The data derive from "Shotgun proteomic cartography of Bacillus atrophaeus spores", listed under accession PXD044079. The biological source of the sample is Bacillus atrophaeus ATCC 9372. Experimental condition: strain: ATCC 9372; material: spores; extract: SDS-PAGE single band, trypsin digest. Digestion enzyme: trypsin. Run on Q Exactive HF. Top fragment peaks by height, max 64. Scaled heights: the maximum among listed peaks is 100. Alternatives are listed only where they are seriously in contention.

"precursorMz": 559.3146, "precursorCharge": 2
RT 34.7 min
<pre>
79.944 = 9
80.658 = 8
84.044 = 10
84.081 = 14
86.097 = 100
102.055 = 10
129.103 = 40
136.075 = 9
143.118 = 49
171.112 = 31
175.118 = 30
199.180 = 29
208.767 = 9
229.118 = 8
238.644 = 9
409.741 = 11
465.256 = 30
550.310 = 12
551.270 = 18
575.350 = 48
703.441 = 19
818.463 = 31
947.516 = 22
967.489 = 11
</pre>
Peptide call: GLEDKTVTVR - 0.99
Modified residues: none
Elemental formula: C47H84N14O17
Share of listed intensity explained: 73%
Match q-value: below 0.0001
Protein match: Lyase (BATR1942_08790, A0ABM5LXT6)
Protein positions: 273-282
Taxon: Bacillus atrophaeus
Stretches of unproven order: G1-L2, T6-V9
Fragment annotation: y1 175.118 | y5 575.350 | y6 703.441 | y7 818.463 | y7^2 409.741 | y8 947.516 | b2 171.112 | y8-H2O^2 465.256 | a2 143.118 | prec-H2O^2 550.310 | imm(E-H2O) 84.044 | imm(K-NH3) 84.081 | imm(L/I) 86.097 | imm(E) 102.055